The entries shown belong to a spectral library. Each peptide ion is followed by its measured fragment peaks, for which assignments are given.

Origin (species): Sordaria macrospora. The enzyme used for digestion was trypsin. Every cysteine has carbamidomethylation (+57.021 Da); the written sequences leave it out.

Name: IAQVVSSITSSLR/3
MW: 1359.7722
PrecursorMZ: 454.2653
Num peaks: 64
101.071 5 imm Q
120.081 6
129.102 1
147.076 2
157.133 7 a2
159.091 1
161.092 2 int(TS-CO)
171.148 2 int(VV-CO)
173.129 6 int(SI-CO)
175.119 12 y1
182.128 1
183.112 3 int(SI-H2O)
185.128 6 b2
189.087 1 int(TS)
199.144 2 int(VV)
200.103 10 int(AQ)
201.123 3 int(SI)
228.135 4 int(QV)
242.167 3
251.143 2
256.165 1
270.144 4
271.175 4 y2-NH3
288.202 3 y2
299.171 7 int(AQV)
313.186 17 b3
315.176 2
327.202 1 int(QVV)
341.182 2
358.207 2 y3-NH3
373.212 1 y7-H2O 2+
375.234 15 y3
382.207 1
384.258 4 a4
398.240 5 int(AQVV)
399.268 5
412.255 14 b4
445.240 1 y4-NH3
452.214 3
462.267 42 y4
464.248 1
469.240 2
481.274 4
483.326 1 a5
511.325 7 b5
519.287 5
527.287 3
545.301 4 y5-H2O
546.287 1 y5-NH3
550.300 2
563.314 100 y5
568.312 5
573.297 1
580.342 4 b6-H2O
649.360 4
667.371 4 b7-H2O
676.403 8 y6
685.386 1 b7
763.435 6 y7
814.437 1
832.440 4
850.464 12 y8
931.524 1 y9-H2O
949.523 4 y9
Probability correct: 0.99

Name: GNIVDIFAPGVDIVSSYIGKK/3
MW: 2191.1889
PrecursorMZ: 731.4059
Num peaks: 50
155.042 5 b2-NH3
155.082 3 int(PG)
159.091 66
171.113 3 int(IG)
172.072 63 b2
175.119 2
179.956 2
186.123 3 int(GK)
187.087 3
191.119 2
201.124 15 int(DI-CO)
213.158 3 int(IV)
217.134 4
227.066 4
229.118 17 int(DI)
240.135 9
244.093 5
254.150 3 int(PGV)
257.161 24 a3
259.108 42
261.159 5 int(IF)
276.133 19
285.156 52 b3
302.153 2
310.141 2
328.187 10 int(IVD)
331.167 3
339.203 8 y6-H2O 2+
367.199 3 b4-NH3
367.761 3
369.176 17 int(PGVD)
376.186 27 int(DIF)
384.224 4 b4
414.183 3
433.207 4
445.310 3 y4
447.224 6 int(DIFA)
581.331 5 int(PGVDIV)
681.884 32 y13 2+
695.394 3
717.404 6 y14 2+
782.444 23 y7
881.503 31 y8
994.579 14 y9
1109.623 31 y10
1208.682 5 y11
1265.705 17 y12
1362.765 100 y13
1363.747 21
1433.787 6 y14
Probability correct: 0.99

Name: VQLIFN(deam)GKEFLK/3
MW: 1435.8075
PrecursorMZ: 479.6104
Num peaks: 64
101.071 2 imm Q
117.102 33
120.081 42 imm F
126.469 2
126.490 2
129.066 1
129.102 18 y1-H2O
130.086 9 y1-NH3
136.076 1
147.113 17 y1
175.118 2
194.082 8
196.144 2
197.129 8
199.181 59 int(LI-CO)
200.629 1
211.108 19 b2-NH3
214.155 10 int(QL-CO)
224.140 7
225.126 1
227.175 17 int(LI)
228.134 32 b2
233.165 11 int(IF-CO)
242.149 8 int(QL)
260.195 3 y2
261.160 3 int(IF)
301.151 2 int(N(deam)GK)
301.840 3
310.213 3
337.223 1
338.208 3
341.218 5 b3
355.232 3 int(QLI)
361.213 3 y6 2+
407.264 9 y3
410.217 2 y7-NH3 2+
418.729 14 y7 2+
430.196 2 int(N(deam)GKE)
448.221 2 int(FN(deam)GK)
483.259 2 y8-H2O 2+
492.263 30 y8 2+
518.298 2 y4-H2O
536.309 8 y4
548.807 4 y9 2+
559.254 3
575.309 2
577.259 10
599.313 2
605.346 3 y10 2+
660.864 9 y11-NH3 2+
690.345 7
721.425 26 y6
724.326 7
809.410 2
818.435 8 y7-H2O
819.413 5 y7-NH3
836.276 1
836.452 69 y7
837.421 18
838.404 2
950.480 3
965.506 11 y8-H2O
983.521 100 y8
1096.599 11 y9
Probability correct: 0.99

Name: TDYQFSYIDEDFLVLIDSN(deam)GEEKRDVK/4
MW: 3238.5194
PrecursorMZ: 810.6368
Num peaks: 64
223.101 10
227.176 4 int(LI)
229.118 10 int(ID)
233.164 4 int(FL-CO)
235.107 4 int(FS)
245.077 20 int(DE)
246.181 26 y2
249.159 9
251.102 7 int(SY)
261.159 6 int(FL)
292.129 28 int(YQ)
326.243 4 int(LVL)
360.103 18 int(DED)
360.227 6 int(FLV)
376.186 4 int(DFL)
380.147 14 b3
473.186 4 int(IDED)
507.168 4 int(DEDF)
508.199 15 b4
517.309 8 y4
620.250 9
626.278 3
637.257 5 b5-H2O
645.398 10 y5
655.273 19 b5
707.279 3
719.318 6
724.290 11 b6-H2O
742.300 11 b6
774.444 6 y6
802.424 16
858.965 5
870.338 6
871.355 5
887.358 16 b7-H2O
888.347 7 b7-NH3
905.362 15 b7
960.511 41 y8
980.463 4
990.001 8
1000.426 4 b8-H2O
1018.444 14 b8
1054.527 5
1075.533 6 y9
1112.550 13
1132.482 4
1145.497 4
1146.534 4
1162.570 47 y10
1168.574 4
1258.569 4
1259.570 12 y11-H2O
1277.603 57 y11
1279.566 4
1357.613 3
1377.526 18 b11
1390.668 54 y12
1503.746 100 y13
1525.590 4
1602.772 5
1602.838 70 y14
1715.919 29 y15
1862.988 26 y16
2222.045 20 y19
Probability correct: 0.99